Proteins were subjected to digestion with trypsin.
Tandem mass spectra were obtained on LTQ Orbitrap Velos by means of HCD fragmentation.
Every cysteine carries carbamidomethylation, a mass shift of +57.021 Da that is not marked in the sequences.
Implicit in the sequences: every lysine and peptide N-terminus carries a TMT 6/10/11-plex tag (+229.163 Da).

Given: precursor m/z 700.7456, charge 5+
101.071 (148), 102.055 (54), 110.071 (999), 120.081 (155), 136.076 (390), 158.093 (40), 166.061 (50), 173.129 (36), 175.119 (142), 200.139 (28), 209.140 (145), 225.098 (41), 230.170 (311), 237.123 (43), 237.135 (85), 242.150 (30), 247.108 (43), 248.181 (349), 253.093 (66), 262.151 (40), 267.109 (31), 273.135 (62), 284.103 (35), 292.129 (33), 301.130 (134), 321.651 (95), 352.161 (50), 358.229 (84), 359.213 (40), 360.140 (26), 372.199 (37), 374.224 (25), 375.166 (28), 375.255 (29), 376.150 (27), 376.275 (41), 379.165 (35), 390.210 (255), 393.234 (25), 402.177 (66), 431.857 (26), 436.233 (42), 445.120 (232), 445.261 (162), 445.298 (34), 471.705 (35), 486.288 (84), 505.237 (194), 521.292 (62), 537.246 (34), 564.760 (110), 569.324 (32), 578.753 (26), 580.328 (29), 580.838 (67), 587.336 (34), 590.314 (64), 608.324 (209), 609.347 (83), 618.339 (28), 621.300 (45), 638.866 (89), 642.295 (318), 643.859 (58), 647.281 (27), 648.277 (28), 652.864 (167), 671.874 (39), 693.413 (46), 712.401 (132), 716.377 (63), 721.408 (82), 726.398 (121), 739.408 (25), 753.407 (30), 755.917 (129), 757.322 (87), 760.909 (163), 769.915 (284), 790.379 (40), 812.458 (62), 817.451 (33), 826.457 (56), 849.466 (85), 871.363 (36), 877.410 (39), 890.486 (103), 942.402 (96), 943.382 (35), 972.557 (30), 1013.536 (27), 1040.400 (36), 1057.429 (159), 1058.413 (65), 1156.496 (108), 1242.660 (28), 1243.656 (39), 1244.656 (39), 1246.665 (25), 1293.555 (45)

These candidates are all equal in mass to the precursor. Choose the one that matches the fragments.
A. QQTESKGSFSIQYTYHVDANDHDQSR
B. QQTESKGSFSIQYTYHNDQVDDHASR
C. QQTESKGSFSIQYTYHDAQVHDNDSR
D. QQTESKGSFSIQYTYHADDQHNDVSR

A
Matched b and y ions per candidate: 28 for A, 18 for B, 18 for C and 18 for D.

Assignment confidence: firm, 99%
Fragment annotation:
- 110.071: imm(H)
- 136.076: imm(Y)
- 642.295: y5
- 230.170: intact tag
- 769.915: b10^2+
- 390.210: y3
- 505.237: y4
- 652.864: b8^2+
- 760.909: b10-H2O^2+
- 1057.429: y9
- 120.081: imm(F)
- 101.071: imm(Q)
- 209.140: int(HV-CO)
- 175.119: y1
- 301.130: int(YH)
- 726.398: b9^2+
- 1156.496: y10
- 890.486: b12^2+
- 942.402: y8
- 321.651: y5^2+
- 757.322: y6
- 237.135: int(HV)
- 358.229: b1
- 486.288: b2
- 609.347: b7^2+
- 580.838: b6^2+
- 402.177: int(TYH)
- 253.093: int(DH)
- 716.377: b4
- 273.135: int(YH-CO)
- 643.859: b8-H2O^2+
- 826.457: b11^2+
- 102.055: imm(E)
- 352.161: int(HVD)
- 1293.555: y11
- 225.098: int(DH-CO)
- 158.093: y1-NH3
- 262.151: y2
- 372.199: y3-H2O
- 871.363: y7
- 1040.400: y9-NH3
- 379.165: y6^2+
- 471.705: y8^2+
- 587.336: b3
- 445.298: int(SK)
- 292.129: int(QY)
- 817.451: b11-H2O^2+
- 569.324: b3-H2O
- 242.150: int(IQ)
- 647.281: y11^2+
- 1013.536: b14-H2O^2+
- 431.857: y11^3+
- 578.753: y10^2+